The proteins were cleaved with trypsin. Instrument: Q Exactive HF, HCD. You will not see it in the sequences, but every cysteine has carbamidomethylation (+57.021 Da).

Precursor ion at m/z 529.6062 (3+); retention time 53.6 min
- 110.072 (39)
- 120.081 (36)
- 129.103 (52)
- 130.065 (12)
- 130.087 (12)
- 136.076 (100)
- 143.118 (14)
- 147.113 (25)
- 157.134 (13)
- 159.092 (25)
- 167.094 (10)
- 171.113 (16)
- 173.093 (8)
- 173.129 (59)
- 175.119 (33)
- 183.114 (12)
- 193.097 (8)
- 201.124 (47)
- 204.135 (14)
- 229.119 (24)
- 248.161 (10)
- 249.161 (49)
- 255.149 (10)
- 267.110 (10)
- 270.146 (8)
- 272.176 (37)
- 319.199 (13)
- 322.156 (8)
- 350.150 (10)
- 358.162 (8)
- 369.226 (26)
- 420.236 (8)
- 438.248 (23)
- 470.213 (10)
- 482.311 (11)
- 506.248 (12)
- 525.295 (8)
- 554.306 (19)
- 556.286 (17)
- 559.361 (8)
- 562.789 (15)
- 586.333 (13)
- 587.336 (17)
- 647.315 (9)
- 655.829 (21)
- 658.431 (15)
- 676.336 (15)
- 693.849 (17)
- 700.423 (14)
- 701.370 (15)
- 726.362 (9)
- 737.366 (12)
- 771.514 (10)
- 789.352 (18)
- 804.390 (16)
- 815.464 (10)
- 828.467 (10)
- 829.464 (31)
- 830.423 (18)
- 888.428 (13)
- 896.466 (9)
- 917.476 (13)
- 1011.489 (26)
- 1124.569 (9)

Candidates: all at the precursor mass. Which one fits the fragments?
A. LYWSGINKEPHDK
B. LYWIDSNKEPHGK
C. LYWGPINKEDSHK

B

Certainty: confident
Ion assignments:
mz,ion
110.072,imm H
129.103,y1-18
130.087,y1-17
136.076,imm Y
147.113,y1
159.092,imm W
204.135,y2
249.161,a2
420.236,y4-18
438.248,y4
506.248,y9(2+)
562.789,y10(2+)
647.315,y11-17(2+)
655.829,y11(2+)
737.366,y12(2+)
896.466,y8
1011.489,y9
1124.569,y10